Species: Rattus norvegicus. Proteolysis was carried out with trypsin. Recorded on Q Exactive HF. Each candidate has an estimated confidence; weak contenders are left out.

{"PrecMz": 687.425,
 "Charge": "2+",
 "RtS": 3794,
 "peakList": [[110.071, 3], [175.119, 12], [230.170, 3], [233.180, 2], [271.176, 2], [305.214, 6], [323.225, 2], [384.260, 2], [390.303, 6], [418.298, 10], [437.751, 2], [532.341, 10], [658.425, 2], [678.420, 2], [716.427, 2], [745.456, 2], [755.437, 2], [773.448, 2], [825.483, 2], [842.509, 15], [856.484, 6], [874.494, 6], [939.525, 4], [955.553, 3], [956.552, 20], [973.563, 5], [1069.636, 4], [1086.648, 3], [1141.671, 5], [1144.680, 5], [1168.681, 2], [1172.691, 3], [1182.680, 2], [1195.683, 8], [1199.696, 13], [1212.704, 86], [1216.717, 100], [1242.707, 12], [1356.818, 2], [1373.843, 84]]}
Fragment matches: {"y1 +R": 175.119, "y6": 658.425, "y7 +S": 745.456, "y8 +P": 842.509, "y9 +N": 956.552, "b1 +(+304.21)-I": 418.298, "b2 +N": 532.341, "b4 +PS": 716.427, "b5 +G": 773.448, "b6 +T": 874.494, "b7 +V": 973.563, "b8 +L": 1086.648, "y2-NH3": 271.176, "y3-NH3": 384.260, "y8-NH3": 825.483, "y9-NH3": 939.525, "b5-H2O": 755.437, "b6-H2O": 856.484, "b7-H2O": 955.553, "a1": 390.303, "precursor-H2O^2": 678.420, "precursor": 1373.843, "tag ion": 305.214}
Suggested sequence: (+304.21)-INPSGTVLLR
ID confidence: 99%
Share of listed intensity explained: 45%; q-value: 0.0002; Source protein: Alpha-galactosidase (Gla, A6IVG1); Residues: 409-418